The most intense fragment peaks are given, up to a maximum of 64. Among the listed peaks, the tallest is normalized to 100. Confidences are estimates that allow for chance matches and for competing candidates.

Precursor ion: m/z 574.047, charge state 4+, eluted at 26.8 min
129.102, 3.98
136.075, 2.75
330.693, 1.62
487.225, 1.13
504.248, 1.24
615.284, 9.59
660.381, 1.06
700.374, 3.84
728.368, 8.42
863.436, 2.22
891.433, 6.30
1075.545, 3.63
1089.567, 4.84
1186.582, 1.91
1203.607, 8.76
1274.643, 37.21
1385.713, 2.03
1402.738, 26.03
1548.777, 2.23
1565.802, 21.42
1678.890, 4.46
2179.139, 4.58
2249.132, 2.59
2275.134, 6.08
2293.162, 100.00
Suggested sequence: DRNTQIYKAQAQTDRESLR (confidence 99%)
Formula: C94H157N33O34 | Monoisotopic mass: 2292.1571 Da | Matched intensity: 93% | Source protein: HLA class I histocompatibility antigen, B alpha chain (HLA-B, P01889) | Species: Homo sapiens
Peak annotations: 660.381 (y5), 330.693 (y5++), 1075.545 (y9), 1203.607 (y10), 1274.643 (y11), 1402.738 (y12), 1565.802 (y13), 1678.890 (y14), 1089.567 (y18++), 487.225 (b4), 615.284 (b5), 728.368 (b6), 891.433 (b7), 1186.582 (y10-NH3), 1385.713 (y12-NH3), 1548.777 (y13-NH3), 700.374 (a6), 863.436 (a7), 2293.162 (precursor), 136.075 (imm(Y))

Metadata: The sample was taken from Homo sapiens. Sample conditions: material: B lymphoblastoid cells (EBV-transformed), HLA-DQ8 immunopurified peptides; extract: anti-HLA-DQ immunoaffinity, acid elution. Protease: none. Mass spectrometer: Orbitrap Fusion.